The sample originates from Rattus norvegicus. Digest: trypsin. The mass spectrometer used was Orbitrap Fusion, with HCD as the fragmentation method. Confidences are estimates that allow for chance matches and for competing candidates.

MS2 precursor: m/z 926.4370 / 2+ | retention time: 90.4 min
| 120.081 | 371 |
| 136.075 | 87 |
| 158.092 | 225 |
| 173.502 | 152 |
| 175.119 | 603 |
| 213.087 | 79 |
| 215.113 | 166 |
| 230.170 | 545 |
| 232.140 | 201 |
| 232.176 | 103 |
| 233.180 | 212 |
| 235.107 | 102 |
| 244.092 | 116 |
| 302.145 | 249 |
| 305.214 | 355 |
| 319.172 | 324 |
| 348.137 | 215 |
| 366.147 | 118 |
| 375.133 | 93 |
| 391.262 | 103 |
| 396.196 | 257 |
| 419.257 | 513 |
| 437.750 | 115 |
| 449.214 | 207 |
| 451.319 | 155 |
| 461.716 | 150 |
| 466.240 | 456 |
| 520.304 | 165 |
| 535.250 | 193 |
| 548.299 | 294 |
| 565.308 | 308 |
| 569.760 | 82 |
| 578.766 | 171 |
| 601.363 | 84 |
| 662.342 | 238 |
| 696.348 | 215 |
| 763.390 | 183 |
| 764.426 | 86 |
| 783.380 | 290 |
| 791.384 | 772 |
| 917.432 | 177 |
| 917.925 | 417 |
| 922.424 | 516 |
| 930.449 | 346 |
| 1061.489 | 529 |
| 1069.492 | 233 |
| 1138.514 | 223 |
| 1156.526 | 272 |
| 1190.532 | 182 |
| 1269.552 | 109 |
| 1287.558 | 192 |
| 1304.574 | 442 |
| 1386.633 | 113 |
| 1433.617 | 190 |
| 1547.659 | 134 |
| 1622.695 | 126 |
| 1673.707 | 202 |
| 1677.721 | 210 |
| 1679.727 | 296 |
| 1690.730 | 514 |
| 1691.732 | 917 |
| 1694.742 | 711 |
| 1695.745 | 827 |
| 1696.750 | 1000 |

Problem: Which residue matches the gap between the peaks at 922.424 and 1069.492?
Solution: With a residue mass of 147.068, phenylalanine (F) matches the gap of 147.068.

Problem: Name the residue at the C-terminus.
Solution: It is arginine (R).

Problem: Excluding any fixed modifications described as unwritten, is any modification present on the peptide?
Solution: Yes. Modification entry: a TMTpro tag on the N-terminus.

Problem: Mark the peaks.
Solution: y1 +R (175.119); y2 +G (232.140); y3 +S (319.172); y4 +F (466.240); y5 +V (565.308); y6 +M (696.348); y7 +S (783.380); y8 +F (930.449); y9 +M (1061.489); y10 +E (1190.532); y11 +N (1304.574); y12 +E (1433.617); b1 +[+304.2071]-N (419.257); b2 +E (548.299); b3 +N (662.342); b4 +E (791.384); b5 +M (922.424); b6 +F (1069.492); b7 +S (1156.526); b8 +M (1287.558); b9 +V (1386.633); y1-NH3 (158.092); y2-NH3 (215.113); y3-NH3 (302.145); y4-NH3 (449.214); b7-H2O (1138.514); b8-H2O (1269.552); a1 (391.262); a2 (520.304); a4 (763.390); precursor-H2O(2+) (917.432); precursor-NH3(2+) (917.925); internal FS (235.107); internal EN (244.092); internal MFS-H2O (348.137); internal MFS (366.147); internal NEM (375.133); imm(F) (120.081); cleaved tag (305.214)

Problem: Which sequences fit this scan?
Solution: [+304.2071]-NENEMFSMVFSGR - 99%